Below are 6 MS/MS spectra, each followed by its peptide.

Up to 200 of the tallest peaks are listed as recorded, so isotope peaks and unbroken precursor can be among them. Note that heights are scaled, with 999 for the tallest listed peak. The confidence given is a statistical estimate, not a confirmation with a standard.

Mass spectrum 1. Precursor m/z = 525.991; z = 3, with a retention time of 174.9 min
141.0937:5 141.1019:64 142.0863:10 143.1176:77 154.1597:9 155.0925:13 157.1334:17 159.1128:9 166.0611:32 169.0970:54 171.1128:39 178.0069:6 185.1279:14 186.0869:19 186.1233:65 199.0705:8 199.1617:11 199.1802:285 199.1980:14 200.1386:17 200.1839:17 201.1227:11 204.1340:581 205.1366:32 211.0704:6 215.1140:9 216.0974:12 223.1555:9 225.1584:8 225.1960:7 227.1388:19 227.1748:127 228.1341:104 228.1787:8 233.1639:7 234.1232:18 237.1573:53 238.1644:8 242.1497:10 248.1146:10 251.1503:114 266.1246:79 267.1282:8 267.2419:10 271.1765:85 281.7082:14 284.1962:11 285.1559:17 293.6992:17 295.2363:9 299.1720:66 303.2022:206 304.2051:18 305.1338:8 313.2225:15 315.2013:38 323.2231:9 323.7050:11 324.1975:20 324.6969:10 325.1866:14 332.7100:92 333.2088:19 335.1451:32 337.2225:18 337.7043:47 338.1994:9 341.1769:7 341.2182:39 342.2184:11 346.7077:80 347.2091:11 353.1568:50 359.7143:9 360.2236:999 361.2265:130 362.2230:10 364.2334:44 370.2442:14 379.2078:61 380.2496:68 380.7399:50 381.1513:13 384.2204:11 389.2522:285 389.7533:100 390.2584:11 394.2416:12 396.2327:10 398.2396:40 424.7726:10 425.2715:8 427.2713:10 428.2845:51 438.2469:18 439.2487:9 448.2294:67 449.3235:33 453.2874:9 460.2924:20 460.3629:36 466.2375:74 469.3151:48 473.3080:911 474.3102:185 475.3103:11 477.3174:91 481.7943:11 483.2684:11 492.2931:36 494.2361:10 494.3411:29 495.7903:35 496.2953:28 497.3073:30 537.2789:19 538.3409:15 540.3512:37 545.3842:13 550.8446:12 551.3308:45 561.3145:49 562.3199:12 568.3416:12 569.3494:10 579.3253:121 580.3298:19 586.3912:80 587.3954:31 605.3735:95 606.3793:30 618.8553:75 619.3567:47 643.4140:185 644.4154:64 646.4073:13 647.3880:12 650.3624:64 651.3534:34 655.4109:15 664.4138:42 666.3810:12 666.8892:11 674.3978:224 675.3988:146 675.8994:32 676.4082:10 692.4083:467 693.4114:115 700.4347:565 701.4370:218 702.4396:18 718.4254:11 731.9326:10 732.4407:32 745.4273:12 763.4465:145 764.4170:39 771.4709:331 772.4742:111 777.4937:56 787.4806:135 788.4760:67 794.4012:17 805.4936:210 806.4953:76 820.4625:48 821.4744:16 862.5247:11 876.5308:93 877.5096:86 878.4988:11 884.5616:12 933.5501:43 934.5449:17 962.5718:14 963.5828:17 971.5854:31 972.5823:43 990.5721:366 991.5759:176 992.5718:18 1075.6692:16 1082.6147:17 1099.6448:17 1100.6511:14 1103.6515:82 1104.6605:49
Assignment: LLIHQSLAGGIIGVKG
P(correct): 99%
Intensity explained: 77%
Backbone bonds with an ion: 14 of 15
Order not fixed by the main ion series: K15-G16
Peak labels: 360.2236 (y4) | 473.3080 (y5) | 204.1340 (y2) | 700.4347 (y8) | 692.4083 (b6) | 990.5721 (b10) | 771.4709 (y9) | 199.1802 (a2) | 674.3978 (b6-18) | 701.4370 (y8 13C) | 805.4936 (b7) | 303.2022 (y3) | 474.3102 (y5 13C) | 643.4140 (y7) | 991.5759 (b10 13C) | 675.3988 (b6-18 13C) | 787.4806 (b7-18) | 361.2265 (y4 13C) | 227.1748 (b2) | 693.4114 (b6 13C) | 251.1503 (internal IH) | 772.4742 (y9 13C) | 228.1341 (internal GGI) | 605.3735 (b5) | 876.5308 (b8) | 477.3174 (b4) | 1103.6515 (b11) | 346.7077 (b6^2+) | 586.3912 (y6) | 266.1246 (internal HQ) | 143.1176 (internal GI-28) | 806.4953 (b7 13C) | 618.8553 (y13^2+) | 466.2375 (internal IHQS) | 788.4760 (prec^2+) | 299.1720 (internal LAGG) | 186.1233 (y2-18) | 644.4154 (y7 13C) | 379.2078 (internal IHQ) | 777.4937 (a7) | 237.1573 (y5^2+) | 353.1568 (internal HQS) | 1104.6605 (b11 13C) | 619.3567 (y13^2+ 13C) | 337.7043 (b6-18^2+) | 364.2334 (internal LIH) | 933.5501 (b9) | 664.4138 (a6) | 341.2182 (internal GGII) | 171.1128 (internal GI) | 492.2931 (internal LIHQ) | 495.7903 (b10^2+) | 449.3235 (a4) | 335.1451 (internal HQS-18) | 205.1366 (y2 13C) | 971.5854 (y11) | 587.3954 (y6 13C) | 606.3793 (b5 13C) | 496.2953 (b10^2+ 13C) | 186.0869 (internal AGG) | 702.4396 (y8 13C2) | 304.2051 (y3 13C) | 992.5718 (b10 13C2) | 157.1334 (internal LA-28) | 1082.6147 (y12-17) | 1099.6448 (y12) | 200.1839 (a2 13C) | 293.6992 (y6^2+) | 1100.6511 (y12 13C) | 962.5718 (a10) | 185.1279 (internal LA) | 216.0974 (internal QS) | 394.2416 (b7-18^2+) | 884.5616 (y10) | 284.1962 (internal GII) | 475.3103 (y5 13C2) | 347.2091 (b6^2+ 13C) | 342.2184 (internal GGII 13C) | 201.1227 (internal SL) | 731.9326 (y15^2+) | 676.4082 (b6-18 13C2) | 242.1497 (internal LAG) | 223.1555 (internal IH-28) | 267.1282 (internal HQ 13C) | 228.1787 (b2 13C)

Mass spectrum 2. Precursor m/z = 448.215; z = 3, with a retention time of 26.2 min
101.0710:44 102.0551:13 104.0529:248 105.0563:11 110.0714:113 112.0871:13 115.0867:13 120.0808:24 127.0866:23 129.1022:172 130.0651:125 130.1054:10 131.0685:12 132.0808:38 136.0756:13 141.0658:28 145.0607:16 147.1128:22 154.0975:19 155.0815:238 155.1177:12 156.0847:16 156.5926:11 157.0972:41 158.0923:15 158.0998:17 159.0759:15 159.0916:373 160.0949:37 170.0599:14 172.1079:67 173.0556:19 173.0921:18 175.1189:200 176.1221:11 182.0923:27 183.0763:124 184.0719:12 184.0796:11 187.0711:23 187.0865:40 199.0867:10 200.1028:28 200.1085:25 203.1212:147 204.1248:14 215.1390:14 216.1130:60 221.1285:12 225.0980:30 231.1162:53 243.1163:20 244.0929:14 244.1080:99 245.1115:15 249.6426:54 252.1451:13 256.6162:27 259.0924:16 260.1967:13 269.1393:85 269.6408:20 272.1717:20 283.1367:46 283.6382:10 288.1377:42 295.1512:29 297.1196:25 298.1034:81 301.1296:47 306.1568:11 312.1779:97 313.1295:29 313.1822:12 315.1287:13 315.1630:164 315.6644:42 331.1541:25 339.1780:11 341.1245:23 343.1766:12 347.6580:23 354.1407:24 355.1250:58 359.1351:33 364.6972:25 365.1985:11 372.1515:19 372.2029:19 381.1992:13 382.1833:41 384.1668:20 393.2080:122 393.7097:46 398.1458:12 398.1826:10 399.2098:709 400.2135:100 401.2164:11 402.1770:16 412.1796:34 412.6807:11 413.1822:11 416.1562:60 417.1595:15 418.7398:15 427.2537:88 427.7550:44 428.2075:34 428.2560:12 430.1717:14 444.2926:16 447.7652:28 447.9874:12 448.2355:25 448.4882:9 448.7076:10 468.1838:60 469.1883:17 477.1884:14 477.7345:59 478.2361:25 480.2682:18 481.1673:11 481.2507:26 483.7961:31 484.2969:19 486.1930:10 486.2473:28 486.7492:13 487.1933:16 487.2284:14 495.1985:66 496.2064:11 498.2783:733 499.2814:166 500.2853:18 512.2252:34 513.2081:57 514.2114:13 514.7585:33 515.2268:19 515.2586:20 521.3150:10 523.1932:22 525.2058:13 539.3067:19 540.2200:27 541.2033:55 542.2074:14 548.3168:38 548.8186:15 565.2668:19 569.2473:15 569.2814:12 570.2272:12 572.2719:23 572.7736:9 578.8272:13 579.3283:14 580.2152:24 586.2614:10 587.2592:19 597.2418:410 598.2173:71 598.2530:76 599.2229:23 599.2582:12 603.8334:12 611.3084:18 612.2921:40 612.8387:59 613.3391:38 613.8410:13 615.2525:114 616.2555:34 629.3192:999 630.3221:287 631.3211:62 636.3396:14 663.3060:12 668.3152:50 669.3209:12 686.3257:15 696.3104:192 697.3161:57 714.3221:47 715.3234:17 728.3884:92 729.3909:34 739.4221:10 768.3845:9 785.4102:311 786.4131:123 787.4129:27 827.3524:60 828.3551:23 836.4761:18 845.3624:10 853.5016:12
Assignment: QAN(deam)GWGVMVSHR
P(correct): 99%
Intensity explained: 76%
Backbone bonds with an ion: 10 of 11
Order not fixed by the main ion series: Q1-A2
Peak labels: 629.3192 (y5) | 498.2783 (y4) | 399.2098 (y3) | 597.2418 (b6-18) | 159.0916 (immonium W) | 785.4102 (y7) | 630.3221 (y5 13C) | 104.0529 (immonium M) | 175.1189 (y1) | 696.3104 (b7-18) | 129.1022 (internal GV-28) | 499.2814 (y4 13C) | 315.1630 (y5^2+) | 203.1212 (internal VM-28) | 183.0763 (b2-17) | 786.4131 (y7 13C) | 393.2080 (y7^2+) | 615.2525 (b6) | 110.0714 (immonium H) | 400.2135 (y3 13C) | 244.1080 (internal GW) | 312.1779 (y2) | 728.3884 (y6) | 298.1034 (b3-17) | 172.1079 (a2) | 631.3211 (y5 13C2) | 416.1562 (internal N(deam)GWG) | 827.3524 (b8-18) | 216.1130 (internal GW-28) | 477.7345 (y8-17^2+) | 355.1250 (b4-17) | 697.3161 (b7-18 13C) | 541.2033 (b5-17) | 249.6426 (y4^2+) | 231.1162 (internal VM) | 714.3221 (b7) | 301.1296 (internal GWG) | 393.7097 (y7^2+ 13C) | 101.0710 (a1) | 288.1377 (internal GVM) | 315.6644 (y5^2+ 13C) | 382.1833 (y3-17) | 157.0972 (internal GV) | 612.2921 (y5-17) | 160.0949 (immonium W 13C) | 616.2555 (b6 13C) | 729.3909 (y6 13C) | 359.1351 (internal N(deam)GW) | 514.7585 (y9^2+) | 225.0980 (internal SH) | 295.1512 (y2-17) | 200.1028 (b2) | 486.2473 (y8^2+) | 182.0923 (b2-18) | 540.2200 (b5-18) | 787.4129 (y7 13C2) | 481.2507 (y4-17) | 478.2361 (y8-17^2+ 13C) | 364.6972 (y6^2+) | 200.1085 (y3^2+) | 297.1196 (b3-18) | 354.1407 (b4-18) | 828.3551 (b8-18 13C) | 572.2719 (y10^2+) | 187.0711 (internal AN(deam)) | 515.2586 (y9^2+ 13C) | 372.1515 (b4) | 587.2592 (a6) | 173.0556 (internal N(deam)G) | 611.3084 (y5-18) | 480.2682 (y4-18) | 500.2853 (y4 13C2) | 715.3234 (b7 13C) | 145.0607 (internal N(deam)G-28) | 159.0759 (internal AN(deam)-28) | 417.1595 (internal N(deam)GWG 13C) | 686.3257 (a7) | 245.1115 (internal GW 13C) | 158.0923 (y1-17) | 542.2074 (b5-17 13C) | 204.1248 (internal VM-28 13C) | 244.0929 (internal AN(deam)G) | 430.1717 (internal AN(deam)GW) | 315.1287 (b3) | 112.0871 (immonium R-17) | 486.7492 (y8^2+ 13C) | 381.1992 (y3-18) | 343.1766 (internal WGV) | 313.1822 (y2 13C) | 401.2164 (y3 13C2) | 105.0563 (immonium M 13C) | 176.1221 (y1 13C) | 156.5926 (y2^2+) | 184.0796 (b2-17 13C) | 306.1568 (y5-18^2+) | 365.1985 (y6^2+ 13C) | 845.3624 (b8) | 130.1054 (internal GV-28 13C) | 768.3845 (y7-17) | 572.7736 (y10^2+ 13C)

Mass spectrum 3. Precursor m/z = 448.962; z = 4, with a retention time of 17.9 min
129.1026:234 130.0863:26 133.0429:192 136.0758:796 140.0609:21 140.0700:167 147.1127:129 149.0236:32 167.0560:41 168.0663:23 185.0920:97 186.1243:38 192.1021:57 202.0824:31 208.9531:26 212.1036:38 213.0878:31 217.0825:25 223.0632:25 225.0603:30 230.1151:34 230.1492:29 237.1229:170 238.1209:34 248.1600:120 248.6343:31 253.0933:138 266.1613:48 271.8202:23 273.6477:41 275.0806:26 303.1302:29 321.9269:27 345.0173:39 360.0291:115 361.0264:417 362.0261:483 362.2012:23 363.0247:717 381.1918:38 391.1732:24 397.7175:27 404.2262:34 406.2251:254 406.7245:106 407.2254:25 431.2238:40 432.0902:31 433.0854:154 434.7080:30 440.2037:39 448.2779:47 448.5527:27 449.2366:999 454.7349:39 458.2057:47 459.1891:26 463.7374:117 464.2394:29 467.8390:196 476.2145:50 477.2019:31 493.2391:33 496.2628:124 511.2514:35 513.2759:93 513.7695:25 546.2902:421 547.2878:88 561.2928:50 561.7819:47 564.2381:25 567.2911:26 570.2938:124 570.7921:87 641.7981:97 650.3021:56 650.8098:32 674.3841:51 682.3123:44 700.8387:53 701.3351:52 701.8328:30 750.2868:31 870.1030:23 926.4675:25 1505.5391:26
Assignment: QTYTC(cam)NVDHKPSNTK
P(correct): 99%
Intensity explained: 42%
Backbone bonds with an ion: 12 of 14
Order not fixed by the main ion series: Q1-T2, P11-S12
Peak labels: 136.0758 (immonium Y) | 546.2902 (y5) | 406.2251 (y7^2+) | 129.1026 (y1-18) | 133.0429 (immonium C(cam)) | 147.1127 (y1) | 570.2938 (y10^2+) | 248.1600 (y2) | 463.7374 (y8^2+) | 406.7245 (y7^2+ 13C) | 641.7981 (y11-17^2+) | 513.2759 (y9^2+) | 570.7921 (y10^2+ 13C) | 650.3021 (y11^2+) | 700.8387 (y12^2+) | 701.3351 (y12^2+ 13C) | 674.3841 (y6) | 476.2145 (b4-18) | 561.2928 (y10-18^2+) | 561.7819 (y10-17^2+) | 273.6477 (y5^2+) | 431.2238 (y4-18) | 454.7349 (y8-18^2+) | 212.1036 (b2-18) | 230.1151 (b2) | 650.8098 (y11^2+ 13C) | 477.2019 (b4-17) | 213.0878 (b2-17) | 750.2868 (b6-18) | 701.8328 (y12^2+ 13C2) | 230.1492 (y2-18) | 303.1302 (internal SNT) | 464.2394 (y8^2+ 13C) | 130.0863 (y1-17) | 926.4675 (y8) | 407.2254 (y7^2+ 13C2) | 362.2012 (y3)

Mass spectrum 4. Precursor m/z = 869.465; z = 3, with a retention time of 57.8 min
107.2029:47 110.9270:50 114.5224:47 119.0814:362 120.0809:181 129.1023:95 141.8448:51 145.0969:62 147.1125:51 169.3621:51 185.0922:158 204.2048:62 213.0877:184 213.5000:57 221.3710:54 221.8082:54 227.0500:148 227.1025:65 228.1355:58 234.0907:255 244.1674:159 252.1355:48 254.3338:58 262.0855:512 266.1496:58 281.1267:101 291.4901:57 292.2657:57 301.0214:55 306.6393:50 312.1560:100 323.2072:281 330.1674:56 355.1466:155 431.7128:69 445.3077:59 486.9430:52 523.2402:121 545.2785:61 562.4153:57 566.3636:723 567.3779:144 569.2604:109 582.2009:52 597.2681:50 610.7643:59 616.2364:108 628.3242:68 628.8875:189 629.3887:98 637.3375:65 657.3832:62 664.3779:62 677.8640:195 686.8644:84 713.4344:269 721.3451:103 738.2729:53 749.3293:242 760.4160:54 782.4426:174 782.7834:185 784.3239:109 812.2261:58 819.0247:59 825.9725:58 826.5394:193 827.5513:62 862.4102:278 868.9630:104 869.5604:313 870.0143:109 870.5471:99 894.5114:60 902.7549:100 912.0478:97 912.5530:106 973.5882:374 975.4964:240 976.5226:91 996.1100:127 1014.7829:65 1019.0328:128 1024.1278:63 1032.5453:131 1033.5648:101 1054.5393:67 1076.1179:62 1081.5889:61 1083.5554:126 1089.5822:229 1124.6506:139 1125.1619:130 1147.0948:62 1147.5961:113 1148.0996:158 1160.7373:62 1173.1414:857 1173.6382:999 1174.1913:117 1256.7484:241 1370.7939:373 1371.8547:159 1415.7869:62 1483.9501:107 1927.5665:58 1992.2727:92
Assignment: (ac)-C(cam)PRC(cam)PAPELLGGPSVFLFPPKPK
P(correct): 90%
Intensity explained: 21%
Backbone bonds with an ion: 10 of 22
Order not fixed by the main ion series: C1-C4, P5-A6, P7-L10, P13-V15, F16-L17, P19-K21
Peak labels: 566.3636 (y5) | 973.5882 (y8) | 1370.7939 (y13) | 323.2072 (internal PPK) | 713.4344 (y6) | 1256.7484 (y11) | 120.0809 (immonium F) | 244.1674 (y2) | 784.3239 (b6) | 616.2364 (b4) | 129.1023 (y1-18) | 657.3832 (y12^2+) | 228.1355 (internal LGG) | 266.1496 (internal PAP) | 147.1125 (y1)

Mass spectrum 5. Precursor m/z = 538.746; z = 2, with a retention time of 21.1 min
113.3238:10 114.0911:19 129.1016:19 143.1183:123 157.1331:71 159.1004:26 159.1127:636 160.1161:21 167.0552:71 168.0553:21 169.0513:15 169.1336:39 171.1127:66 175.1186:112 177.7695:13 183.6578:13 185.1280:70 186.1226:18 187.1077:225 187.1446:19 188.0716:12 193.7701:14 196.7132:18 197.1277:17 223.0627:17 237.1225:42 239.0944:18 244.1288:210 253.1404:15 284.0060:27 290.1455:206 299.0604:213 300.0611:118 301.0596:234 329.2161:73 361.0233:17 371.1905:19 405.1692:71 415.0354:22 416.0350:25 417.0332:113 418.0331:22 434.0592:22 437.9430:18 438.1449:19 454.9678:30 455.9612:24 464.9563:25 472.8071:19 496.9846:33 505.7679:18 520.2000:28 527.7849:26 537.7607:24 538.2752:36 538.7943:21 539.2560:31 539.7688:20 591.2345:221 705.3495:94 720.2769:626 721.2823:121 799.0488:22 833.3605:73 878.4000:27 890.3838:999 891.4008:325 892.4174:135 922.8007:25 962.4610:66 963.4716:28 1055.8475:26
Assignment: SVGIEADDDR
P(correct): 99%
Intensity explained: 60%
Backbone bonds with an ion: 8 of 9
Order not fixed by the main ion series: S1-V2
Peak labels: 890.3838 (y8) | 159.1127 (a2) | 720.2769 (y6) | 187.1077 (b2) | 591.2345 (y5) | 244.1288 (b3) | 290.1455 (y2) | 143.1183 (internal GI-28) | 721.2823 (y6 13C) | 175.1186 (y1) | 833.3605 (y7) | 405.1692 (y3) | 171.1127 (internal GI) | 520.2000 (y4) | 160.1161 (a2 13C) | 371.1905 (internal GIEA)

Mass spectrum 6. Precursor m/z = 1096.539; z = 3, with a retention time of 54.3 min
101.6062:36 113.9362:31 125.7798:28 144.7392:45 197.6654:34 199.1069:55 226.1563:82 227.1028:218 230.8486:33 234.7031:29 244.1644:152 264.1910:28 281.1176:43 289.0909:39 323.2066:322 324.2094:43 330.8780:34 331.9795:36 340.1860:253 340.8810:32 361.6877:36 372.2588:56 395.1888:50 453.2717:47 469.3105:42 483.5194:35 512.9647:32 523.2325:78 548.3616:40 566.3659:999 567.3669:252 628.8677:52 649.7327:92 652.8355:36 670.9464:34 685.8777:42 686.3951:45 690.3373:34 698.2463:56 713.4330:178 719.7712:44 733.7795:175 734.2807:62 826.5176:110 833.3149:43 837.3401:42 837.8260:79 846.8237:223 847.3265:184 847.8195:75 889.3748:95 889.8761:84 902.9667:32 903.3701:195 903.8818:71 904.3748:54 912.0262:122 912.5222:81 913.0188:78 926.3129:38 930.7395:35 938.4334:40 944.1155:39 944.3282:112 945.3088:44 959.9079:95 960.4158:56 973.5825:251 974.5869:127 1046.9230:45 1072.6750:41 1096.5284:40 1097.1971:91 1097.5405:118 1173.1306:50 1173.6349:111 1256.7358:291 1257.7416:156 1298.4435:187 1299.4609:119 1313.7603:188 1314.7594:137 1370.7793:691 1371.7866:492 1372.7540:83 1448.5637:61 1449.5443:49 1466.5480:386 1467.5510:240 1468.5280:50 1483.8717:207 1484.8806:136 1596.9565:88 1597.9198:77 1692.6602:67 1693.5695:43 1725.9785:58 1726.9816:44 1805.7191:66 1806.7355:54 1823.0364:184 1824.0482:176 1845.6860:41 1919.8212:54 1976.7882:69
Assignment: ESKYGPPC(cam)PSC(cam)PAPEFLGGPSVFLFPPKPK
P(correct): 90%
Intensity explained: 44%
Backbone bonds with an ion: 11 of 29
Order not fixed by the main ion series: E1-F16, P20-V22, P29-K30
Peak labels: 566.3659 (y5) | 1370.7793 (y13) | 1371.7866 (y13 13C) | 323.2066 (internal PPK) | 1256.7358 (y11) | 567.3669 (y5 13C) | 973.5825 (y8) | 1483.8717 (y14) | 1313.7603 (y12) | 713.4330 (y6) | 1257.7416 (y11 13C) | 244.1644 (y2) | 1314.7594 (y12 13C) | 1484.8806 (y14 13C) | 974.5869 (y8 13C) | 826.5176 (y7) | 226.1563 (y2-18) | 372.2588 (y3) | 628.8677 (y11^2+) | 395.1888 (internal PAPE) | 324.2094 (internal PPK 13C) | 469.3105 (y4)

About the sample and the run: The sample under study is from Homo sapiens. Fragment ions were generated by HCD.